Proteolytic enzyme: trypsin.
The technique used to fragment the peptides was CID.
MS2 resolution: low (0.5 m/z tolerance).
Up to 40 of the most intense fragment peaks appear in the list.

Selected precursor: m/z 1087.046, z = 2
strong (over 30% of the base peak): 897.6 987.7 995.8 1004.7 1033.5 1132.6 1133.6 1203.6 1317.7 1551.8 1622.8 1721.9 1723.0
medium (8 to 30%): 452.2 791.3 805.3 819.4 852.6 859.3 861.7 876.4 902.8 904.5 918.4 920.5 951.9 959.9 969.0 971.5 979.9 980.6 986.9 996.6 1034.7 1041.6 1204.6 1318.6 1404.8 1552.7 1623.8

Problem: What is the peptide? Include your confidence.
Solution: LTPHIDNLEVANSFAVTNAF, probability 99%

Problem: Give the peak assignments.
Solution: 452.2 (y4) | 1041.6 (y10) | 979.9 (y18++) | 791.3 (b7) | 904.5 (b8 +L) | 1033.5 (b9 +E) | 1132.6 (b10 +V) | 1203.6 (b11 +A) | 1317.7 (b12 +N) | 1404.8 (b13 +S) | 1551.8 (b14 +F) | 1622.8 (b15 +A) | 1721.9 (b16 +V) | 969.0 (b18++ +TN) | 1004.7 (b19++ +A) | 876.4 (a8) | 1034.7 (b9 M+1) | 1133.6 (b10 M+1) | 1204.6 (b11 M+1) | 1318.6 (b12 M+1) | 1552.7 (b14 M+1) | 1623.8 (b15 M+1) | 1723.0 (b16 M+1)